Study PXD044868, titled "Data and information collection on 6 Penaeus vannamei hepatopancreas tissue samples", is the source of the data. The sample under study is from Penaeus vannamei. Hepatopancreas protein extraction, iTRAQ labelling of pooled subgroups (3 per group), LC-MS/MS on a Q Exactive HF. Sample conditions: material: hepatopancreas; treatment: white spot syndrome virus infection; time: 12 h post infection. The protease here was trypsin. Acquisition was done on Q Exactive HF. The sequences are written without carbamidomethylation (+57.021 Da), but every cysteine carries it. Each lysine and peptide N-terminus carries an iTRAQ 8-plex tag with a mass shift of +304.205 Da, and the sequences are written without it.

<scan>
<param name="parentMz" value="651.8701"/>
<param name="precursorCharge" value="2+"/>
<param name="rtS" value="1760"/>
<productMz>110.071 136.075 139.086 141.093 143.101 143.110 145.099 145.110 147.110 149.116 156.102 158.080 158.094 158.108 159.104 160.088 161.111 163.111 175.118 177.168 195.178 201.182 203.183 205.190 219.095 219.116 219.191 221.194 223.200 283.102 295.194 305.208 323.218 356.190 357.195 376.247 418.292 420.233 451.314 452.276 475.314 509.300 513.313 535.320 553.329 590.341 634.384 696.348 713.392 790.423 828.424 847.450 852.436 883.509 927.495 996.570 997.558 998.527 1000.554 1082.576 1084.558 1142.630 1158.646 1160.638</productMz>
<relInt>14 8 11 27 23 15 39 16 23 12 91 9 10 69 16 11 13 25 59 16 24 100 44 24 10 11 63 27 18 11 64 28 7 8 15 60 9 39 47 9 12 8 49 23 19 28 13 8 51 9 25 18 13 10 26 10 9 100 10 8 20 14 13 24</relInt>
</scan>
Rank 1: AVDAEGPLAR
Match confidence: 99%
Other contenders: none
Modifications: only the fixed ones | Chemical formula: C49[13C]7H95N16[15N]O18 | Theoretical neutral mass: 1301.7246 Da | Share of listed intensity explained: 22% | From protein: ADAM10 endopeptidase (C7M84_006517, A0A423TER5) | Location: 715-724 | Species: Penaeus vannamei | Precursor neutral mass: 1301.726 Da | Stretches of unproven order: A4-E5, P7-A9
Ions assigned:
158.094  y1-NH3
175.118  y1
357.195  y7^2+
376.247  b1
475.314  b2
513.313  y5
590.341  b3
713.392  y7
790.423  b5
828.424  y8
847.450  b6
927.495  y9